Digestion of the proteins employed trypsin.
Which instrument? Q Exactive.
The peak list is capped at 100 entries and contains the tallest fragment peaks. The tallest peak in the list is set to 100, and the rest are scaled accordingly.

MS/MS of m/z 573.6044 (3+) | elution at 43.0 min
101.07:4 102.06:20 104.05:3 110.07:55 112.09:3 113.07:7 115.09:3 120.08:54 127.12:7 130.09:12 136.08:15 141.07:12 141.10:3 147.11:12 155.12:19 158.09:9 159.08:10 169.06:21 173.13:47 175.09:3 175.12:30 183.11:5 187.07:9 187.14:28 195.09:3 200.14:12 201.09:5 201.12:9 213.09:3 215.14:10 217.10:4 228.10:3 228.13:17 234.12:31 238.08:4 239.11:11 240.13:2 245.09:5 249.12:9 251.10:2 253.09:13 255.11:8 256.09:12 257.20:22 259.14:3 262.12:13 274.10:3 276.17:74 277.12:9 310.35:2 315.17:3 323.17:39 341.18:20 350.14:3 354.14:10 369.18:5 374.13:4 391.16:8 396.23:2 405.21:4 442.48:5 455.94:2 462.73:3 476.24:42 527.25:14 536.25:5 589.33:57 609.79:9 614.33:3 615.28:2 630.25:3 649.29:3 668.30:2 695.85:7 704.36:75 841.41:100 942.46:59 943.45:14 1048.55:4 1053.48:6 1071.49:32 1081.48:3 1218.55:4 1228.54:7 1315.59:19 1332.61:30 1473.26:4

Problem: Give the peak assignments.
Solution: 175.12: y1 +R; 276.17: y2 +T; 405.21: y3 +E; 476.24: y4 +A; 589.33: y5 +I; 704.36: y6 +D; 841.41: y7 +H; 942.46: y8 +T; 1071.49: y9 +E; 536.25: y9 2+; 609.79: y10 2+ +F; 1332.61: y11 +N; 187.07: b2 +EG; 274.10: b3 +S; 158.09: y1-NH3; 259.14: y2-NH3; 462.73: y8-H2O 2+; 527.25: y9-H2O 2+; 1315.59: y11-NH3; 169.06: b2-H2O; 256.09: b3-H2O; 369.18: b4-H2O; 649.29: b12-NH3 2+; 102.06: a1; 159.08: a2; 173.13: internal-SI-CO; 183.11: internal-SI-H2O; 200.14: internal-IN-CO; 201.09: internal-AE; 201.12: internal-SI; 228.13: internal-IN; 234.12: internal-NF-CO; 239.11: internal-TH; 249.12: internal-FE-CO; 253.09: internal-HD; 262.12: internal-NF; 277.12: internal-FE; 315.17: internal-SIN; 354.14: internal-THD; 391.16: internal-NFE; 110.07: imm H; 112.09: imm R-NH3; 120.08: imm F

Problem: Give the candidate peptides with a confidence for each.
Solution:
  EGSINFETHDIAETR: near certain

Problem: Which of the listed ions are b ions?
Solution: b2 and b3.

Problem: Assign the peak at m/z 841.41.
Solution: The peak at m/z 841.41 is the ion y7, which here means the last 7 residues (HDIAETR), charge 1+.

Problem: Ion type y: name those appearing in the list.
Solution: y1, y2, y3, y4, y5, y6, y7, y8, y9, y10 and y11.